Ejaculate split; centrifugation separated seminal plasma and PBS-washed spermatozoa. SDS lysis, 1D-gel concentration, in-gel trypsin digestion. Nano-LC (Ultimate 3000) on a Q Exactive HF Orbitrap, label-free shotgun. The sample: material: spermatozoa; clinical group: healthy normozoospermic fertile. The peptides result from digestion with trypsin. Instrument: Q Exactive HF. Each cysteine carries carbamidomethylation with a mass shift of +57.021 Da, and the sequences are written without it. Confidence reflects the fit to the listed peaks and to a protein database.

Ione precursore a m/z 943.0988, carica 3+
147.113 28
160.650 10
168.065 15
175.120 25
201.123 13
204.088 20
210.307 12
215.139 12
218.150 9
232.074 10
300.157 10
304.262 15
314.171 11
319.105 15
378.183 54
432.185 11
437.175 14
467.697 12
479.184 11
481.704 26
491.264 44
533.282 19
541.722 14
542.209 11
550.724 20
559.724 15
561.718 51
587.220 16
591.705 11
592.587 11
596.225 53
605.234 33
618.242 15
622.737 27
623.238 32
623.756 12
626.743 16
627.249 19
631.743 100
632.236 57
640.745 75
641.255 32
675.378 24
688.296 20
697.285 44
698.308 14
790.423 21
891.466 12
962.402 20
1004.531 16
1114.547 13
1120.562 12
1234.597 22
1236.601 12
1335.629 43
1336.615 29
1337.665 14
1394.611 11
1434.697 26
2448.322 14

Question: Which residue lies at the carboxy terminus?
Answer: Lysine (K).

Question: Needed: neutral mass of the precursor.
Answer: 2826.275 Da, which is the difference m/z − 1.00728 multiplied by 3.

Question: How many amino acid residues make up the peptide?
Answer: Number of residues: 25.

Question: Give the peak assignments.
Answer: {"147.11": "y1 +K", "218.15": "y2 +A", "378.18": "y3 +C", "491.26": "y4 +I", "675.38": "y6 +AI", "790.42": "y7 +D", "891.47": "y8 +T", "1004.53": "y9 +L", "1234.60": "y11 +DD", "1335.63": "y12 +T", "1434.70": "y13 +V", "962.40": "b8", "481.70": "b8^2", "561.72": "b9^2 +C", "605.23": "b10^2 +S", "640.75": "b11^2 +A", "697.29": "b12^2 +L", "201.12": "y2-NH3", "319.11": "b5-H2O^2", "437.18": "b7-H2O^2", "596.23": "b10-H2O^2", "631.74": "b11-H2O^2", "632.24": "b11-NH3^2", "688.30": "b12-H2O^2", "215.14": "LT internal", "232.07": "AC internal", "300.16": "DAI internal"}

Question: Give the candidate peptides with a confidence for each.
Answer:
- ENNHCHVACSALVTDDLTDAIICAK	99%

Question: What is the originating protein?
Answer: Lysozyme-like protein 2 (LYZL2, Q7Z4W2), residues 90 to 114.

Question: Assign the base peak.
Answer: m/z 631.743 is assigned as b11-H2O^2, that is, the first 11 residues (ENNHCHVACSA), charge 2+ after loss of water.

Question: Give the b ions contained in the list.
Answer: b8, b9, b10, b11 and b12.